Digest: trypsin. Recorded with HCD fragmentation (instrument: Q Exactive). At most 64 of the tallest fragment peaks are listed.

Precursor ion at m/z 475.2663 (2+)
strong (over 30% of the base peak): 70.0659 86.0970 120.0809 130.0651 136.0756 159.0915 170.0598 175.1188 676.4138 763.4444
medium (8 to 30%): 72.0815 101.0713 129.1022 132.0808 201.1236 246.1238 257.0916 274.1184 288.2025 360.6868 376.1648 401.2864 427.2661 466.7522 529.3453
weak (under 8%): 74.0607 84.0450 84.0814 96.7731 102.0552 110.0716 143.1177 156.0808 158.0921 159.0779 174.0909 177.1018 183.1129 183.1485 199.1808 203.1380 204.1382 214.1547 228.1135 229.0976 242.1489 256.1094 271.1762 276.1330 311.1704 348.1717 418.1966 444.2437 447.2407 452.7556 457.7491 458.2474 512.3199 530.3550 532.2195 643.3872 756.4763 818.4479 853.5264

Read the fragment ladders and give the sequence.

A precursor at m/z 475.2663 with charge 2+ means a neutral mass of 948.518 Da.

y series, C-terminal end first, starting from the mass of water plus a proton (19.018):
y1 175.1188: +156.1010 = R
y2 288.2025: +113.0837 = L/I
y3 401.2864: +113.0839 = L/I
y4 529.3453: +128.0589 = Q
y5 676.4138: +147.0685 = F
y6 763.4444: +87.0306 = S
From the last y ion to the whole peptide (MH+): 186.08 = W

This spectrum was matched to WSFQLLR, which has a computed mass of 948.518 Da. Note that the steps do not separate L from I.

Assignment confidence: confident
Ion assignments: y1 = 175.1188, y2 = 288.2025, y3 = 401.2864, y4 = 529.3453, y5 = 676.4138, y6 = 763.4444, b2 = 274.1184, y1-17 = 158.0921, y2-17 = 271.1762, y4-17 = 512.3199, b2-18 = 256.1094, b4-17 = 532.2195, a2 = 246.1238, precursor-17^2+ = 466.7522, internal-QL-28 = 214.1547, internal-QL = 242.1489, internal-FQ = 276.1330, Q-17 immonium = 84.0450, L/I immonium = 86.0970, Q immonium = 101.0713, F immonium = 120.0809, W immonium = 159.0915